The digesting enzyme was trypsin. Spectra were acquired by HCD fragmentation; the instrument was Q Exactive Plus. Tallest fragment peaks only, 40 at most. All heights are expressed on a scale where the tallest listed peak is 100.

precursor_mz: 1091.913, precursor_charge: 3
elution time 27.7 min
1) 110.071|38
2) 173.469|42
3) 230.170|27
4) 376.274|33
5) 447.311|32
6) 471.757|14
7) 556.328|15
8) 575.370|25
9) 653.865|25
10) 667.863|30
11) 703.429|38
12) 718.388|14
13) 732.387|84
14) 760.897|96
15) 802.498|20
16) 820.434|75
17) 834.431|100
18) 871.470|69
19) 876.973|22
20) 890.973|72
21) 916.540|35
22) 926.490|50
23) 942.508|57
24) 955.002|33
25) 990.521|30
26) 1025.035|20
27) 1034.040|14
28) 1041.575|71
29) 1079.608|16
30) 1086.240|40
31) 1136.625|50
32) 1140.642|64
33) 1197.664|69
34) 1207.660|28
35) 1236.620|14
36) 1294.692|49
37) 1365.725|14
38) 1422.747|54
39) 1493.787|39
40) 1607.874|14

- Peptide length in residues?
  The peptide has 29 residues.

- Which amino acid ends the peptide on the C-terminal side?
  That is lysine (K).

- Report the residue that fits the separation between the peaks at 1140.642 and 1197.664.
  The gap amounts to 57.022; the matching residue is glycine (G) at residue mass 57.021.

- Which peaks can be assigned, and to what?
  376.274 y1 +K[+229.1629]
447.311 y2 +A
575.370 y3 +Q
703.429 y4 +Q
802.498 y5 +V
916.540 y6 +N
1079.608 y7 +Y
1136.625 y8 +G
1207.660 y9 +A
1294.692 y10 +S
1365.725 y11 +A
1422.747 y12 +G
1493.787 y13 +A
556.328 b4
871.470 b7 +SLD
942.508 b8 +A
1041.575 b9 +V
1140.642 b10 +V
1197.664 b11 +G
667.863 b12++ +H
732.387 b13++ +E
760.897 b14++ +G
834.431 b15++ +F
890.973 b16++ +L
926.490 b17++ +A
955.002 b18++ +G
990.521 b19++ +A
1034.040 b20++ +S
1236.620 b24++
1025.035 b20-H2O++
1086.240 precursor-NH3+++
110.071 imm(H)
230.170 cleaved tag

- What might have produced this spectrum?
  [+229.1629]-GPTASLDAVVGHEGFLAGASAGYNVQQAK[+229.1629] (confidence 99%)

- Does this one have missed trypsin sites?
  Missed sites: 0.

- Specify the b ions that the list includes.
  b4, b7, b8, b9, b10, b11, b12, b13, b14, b15, b16, b17, b18, b19, b20 and b24.

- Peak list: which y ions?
  y1, y2, y3, y4, y5, y6, y7, y8, y9, y10, y11, y12 and y13.

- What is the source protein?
  Mitochondrial outer membrane protein porin (CTHT_0063120, G0SEB1, Chaetomium thermophilum), residues 133 to 161.